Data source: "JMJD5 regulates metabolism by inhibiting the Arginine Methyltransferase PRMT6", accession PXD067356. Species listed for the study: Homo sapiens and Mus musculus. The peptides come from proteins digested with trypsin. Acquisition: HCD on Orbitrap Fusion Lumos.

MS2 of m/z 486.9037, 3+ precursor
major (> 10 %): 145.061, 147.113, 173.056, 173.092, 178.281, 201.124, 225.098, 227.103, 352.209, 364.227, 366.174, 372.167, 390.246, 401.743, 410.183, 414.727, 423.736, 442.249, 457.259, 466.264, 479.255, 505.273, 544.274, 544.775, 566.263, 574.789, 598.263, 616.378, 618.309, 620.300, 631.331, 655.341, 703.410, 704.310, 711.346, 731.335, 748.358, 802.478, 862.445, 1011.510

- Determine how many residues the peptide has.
  The peptide has 12 residues.

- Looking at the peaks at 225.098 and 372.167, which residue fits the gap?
  Measured gap 147.069 versus residue mass 147.068: a match to phenylalanine (F).

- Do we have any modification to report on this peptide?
  Nope.

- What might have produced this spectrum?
  SHFPELQDDSRK
Reliability: confident
Lower-ranked matches: none in contention

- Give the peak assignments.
  b(2)+ at 225.098; b(3)+ at 372.167; y(5)+ at 620.300; b(5)+ at 598.263; y(3)+ at 390.246; y(6)+ at 748.358; y(6)-NH3+ at 731.335; y(1)+ at 147.113; y(4)+ at 505.273; b(6)+ at 711.346; y(9)++ at 544.274; y(6)-NH3++ at 366.174

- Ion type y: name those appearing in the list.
  y1, y3, y4, y5, y6 and y9.

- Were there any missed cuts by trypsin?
  1, on the C-terminal side of R11.

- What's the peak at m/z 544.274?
  m/z: 544.274 | Ion: y(9)++ | Description: the last 9 residues (PELQDDSRK), charge 2+

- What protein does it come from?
  Retroelement silencing factor 1 (RESF1, Q9HCM1, Homo sapiens), residues 1246 to 1257.